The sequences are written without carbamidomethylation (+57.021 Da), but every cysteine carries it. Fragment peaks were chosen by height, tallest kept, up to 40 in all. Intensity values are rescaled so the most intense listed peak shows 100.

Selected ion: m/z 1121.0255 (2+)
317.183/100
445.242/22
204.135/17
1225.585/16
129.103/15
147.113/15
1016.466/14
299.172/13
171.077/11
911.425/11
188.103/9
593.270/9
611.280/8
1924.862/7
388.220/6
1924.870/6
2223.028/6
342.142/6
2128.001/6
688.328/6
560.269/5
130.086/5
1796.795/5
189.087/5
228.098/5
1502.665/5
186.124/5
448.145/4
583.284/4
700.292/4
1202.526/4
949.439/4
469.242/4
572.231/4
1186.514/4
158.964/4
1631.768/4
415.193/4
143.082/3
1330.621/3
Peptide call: GGP(ox)GGP(ox)GVKGDKGEP(ox)GSAGADGAP(ox)GK, 0.70; other, 0.30
Matched peaks:
317.183/100 y3
445.242/22 y5
204.135/17 y2
1225.585/16 b14
129.103/15 y1-H2O
147.113/15 y1
1016.466/14 y12
299.172/13 y3-H2O
171.077/11 internal GP(ox)
911.425/11 b11
188.103/9 ?
593.270/9 b8-H2O
611.280/8 b8
1924.862/7 b23
388.220/6 y4
1924.870/6 ?
2223.028/6 ?
342.142/6 b5
2128.001/6 ?
688.328/6 y8
560.269/5 y6
130.086/5 y1-NH3
1796.795/5 b21
189.087/5 ?
228.098/5 b3
1502.665/5 y17
186.124/5 y2-H2O
448.145/4 ?
583.284/4 a8
700.292/4 ?
1202.526/4 y14
949.439/4 ?
469.242/4 ?
572.231/4 ?
1186.514/4 ?
158.964/4 ?
1631.768/4 ?
415.193/4 ?
143.082/3 internal GP(ox)-CO
1330.621/3 y15

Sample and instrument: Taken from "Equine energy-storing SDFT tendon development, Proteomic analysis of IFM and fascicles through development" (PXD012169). Organism of origin: Equus caballus. Sample details: material: superficial digital flexor tendon interfascicular matrix; time: 1-2 years. The peptides result from digestion with trypsin. The instrument used was Q Exactive.